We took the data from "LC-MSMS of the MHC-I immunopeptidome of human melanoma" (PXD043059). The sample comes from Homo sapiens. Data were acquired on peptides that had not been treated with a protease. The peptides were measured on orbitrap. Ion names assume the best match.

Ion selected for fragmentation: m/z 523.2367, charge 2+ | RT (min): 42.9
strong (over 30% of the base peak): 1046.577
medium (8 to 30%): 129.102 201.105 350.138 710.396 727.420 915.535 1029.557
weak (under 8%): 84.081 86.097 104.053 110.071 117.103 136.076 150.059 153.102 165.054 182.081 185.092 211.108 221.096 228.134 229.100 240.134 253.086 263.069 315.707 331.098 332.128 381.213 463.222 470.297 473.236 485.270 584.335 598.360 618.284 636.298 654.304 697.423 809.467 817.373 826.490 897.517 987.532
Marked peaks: y1 +Y = 182.081, y3 +KA = 381.213, y6 +SGE = 654.304, y7 +Y = 817.373, b2 +PM = 229.100, y6-H2O = 636.298, a2 = 201.105, imm(K-NH3) = 84.081, imm(M) = 104.053, imm(Y) = 136.076
Possible identities:
  PMYSGEKAY [90%]
Modifications: none | Theoretical neutral mass: 1044.4586 Da | Error: +0.2 ppm | Share of listed intensity explained: 13% | Source protein: All-trans-retinol 13,14-reductase (RETSAT, Q6NUM9) | Residues: 168-176 | Organism: Homo sapiens | Residues the ladder does not order: P1-M2, S4-E6, K7-A8
Likely interfering peptide: VQKEVLPSM(ox) (2+), giving b2 = 228.134, y2 = 253.086, y3 = 350.138, y4 = 463.222, b4 = 485.270, b5 = 584.335, b6 = 697.423